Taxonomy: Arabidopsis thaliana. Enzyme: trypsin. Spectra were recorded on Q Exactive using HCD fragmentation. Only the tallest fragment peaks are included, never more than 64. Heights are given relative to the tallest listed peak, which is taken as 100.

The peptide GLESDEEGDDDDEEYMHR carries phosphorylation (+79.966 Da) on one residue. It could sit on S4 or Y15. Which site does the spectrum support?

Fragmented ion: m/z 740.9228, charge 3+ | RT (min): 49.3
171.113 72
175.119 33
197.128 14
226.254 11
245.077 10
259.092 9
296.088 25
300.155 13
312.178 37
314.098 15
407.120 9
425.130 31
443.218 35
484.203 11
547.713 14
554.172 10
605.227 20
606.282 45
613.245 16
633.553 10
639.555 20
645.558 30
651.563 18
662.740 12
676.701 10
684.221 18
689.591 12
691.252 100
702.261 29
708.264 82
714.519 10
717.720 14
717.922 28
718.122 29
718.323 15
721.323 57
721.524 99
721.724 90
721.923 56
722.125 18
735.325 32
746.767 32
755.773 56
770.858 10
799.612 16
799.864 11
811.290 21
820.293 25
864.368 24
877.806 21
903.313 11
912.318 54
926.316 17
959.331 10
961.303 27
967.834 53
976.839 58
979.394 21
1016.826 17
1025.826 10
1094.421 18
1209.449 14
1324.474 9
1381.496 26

The modification is on S4: GLES[+79.9663]DEEGDDDDEEYMHR. y4 at 606.282, y11^2 at 691.252 and y12^2 at 755.773 can be explained by S4 but not by Y15.

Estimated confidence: 0.99
Interpreted peaks: b2 = 171.113; y1 = 175.119; DE internal = 245.077; EE internal = 259.092; b3 = 300.155; y2 = 312.178; y3 = 443.218; b5-98 = 484.203; y8^2 = 547.713; y9^2 = 605.227; y4 = 606.282; b6-98 = 613.245; y10^2 = 662.740; y16^3 = 684.221; y11^2 = 691.252; p-98^3 = 708.264; y5 = 735.325; y12-18^2 = 746.767; y12^2 = 755.773; y13-18^2 = 811.290; y13^2 = 820.293; y6 = 864.368; y14^2 = 877.806; y15-98^2 = 912.318; y15^2 = 961.303; y16-98^2 = 976.839; y7 = 979.394; y16-18^2 = 1016.826; y16^2 = 1025.826; y8 = 1094.421; y9 = 1209.449; y10 = 1324.474; y11 = 1381.496